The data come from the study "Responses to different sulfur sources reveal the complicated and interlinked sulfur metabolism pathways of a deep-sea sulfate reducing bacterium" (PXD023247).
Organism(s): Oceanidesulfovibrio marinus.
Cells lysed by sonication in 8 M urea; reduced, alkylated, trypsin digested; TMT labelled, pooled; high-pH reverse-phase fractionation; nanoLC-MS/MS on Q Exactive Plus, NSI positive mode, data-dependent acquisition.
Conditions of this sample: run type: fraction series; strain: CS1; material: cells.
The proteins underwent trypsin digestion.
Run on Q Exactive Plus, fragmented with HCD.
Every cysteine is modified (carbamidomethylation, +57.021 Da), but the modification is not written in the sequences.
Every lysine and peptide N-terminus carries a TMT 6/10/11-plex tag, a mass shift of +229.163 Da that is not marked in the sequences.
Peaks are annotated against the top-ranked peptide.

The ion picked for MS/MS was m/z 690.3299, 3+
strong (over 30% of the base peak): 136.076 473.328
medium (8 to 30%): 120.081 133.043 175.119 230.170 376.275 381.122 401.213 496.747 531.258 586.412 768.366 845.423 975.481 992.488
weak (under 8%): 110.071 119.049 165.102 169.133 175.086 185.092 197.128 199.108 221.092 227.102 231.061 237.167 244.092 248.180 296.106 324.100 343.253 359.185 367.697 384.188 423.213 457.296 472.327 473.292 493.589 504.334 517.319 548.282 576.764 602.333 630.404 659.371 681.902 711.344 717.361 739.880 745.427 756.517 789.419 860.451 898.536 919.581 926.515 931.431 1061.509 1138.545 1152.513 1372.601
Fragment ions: y1 at 175.119, y3 at 401.213, y4 at 548.282, y5 at 711.344, y6 at 768.366, y7 at 931.431, b1 at 343.253, b3 at 517.319, b4 at 630.404, b5 at 745.427, b6 at 860.451, b7 at 975.481, b8 at 1138.545, y3-NH3 at 384.188, y4-NH3 at 531.258, internal PE-CO at 199.108, internal YG at 221.092, internal PE at 227.102, internal DD at 231.061, Imm-F at 120.081, Imm-Y at 136.076, tag ion at 230.170
Rank 1: LSSLDDDYYGYFPER
Confidence in the match: 99%
Modified residues: only the fixed ones; Chemical formula: C92[13C]4H134N19[15N]O31; Mass error: +2.4 ppm; Share of listed intensity explained: 46%; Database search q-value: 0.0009; Protein match: Ribonuclease R (rnr, A0ABX6N9Z5); Protein positions: 668-682; Organism: Oceanidesulfovibrio marinus; Precursor neutral mass: 2067.968 Da; Order taken from the database: P13-E14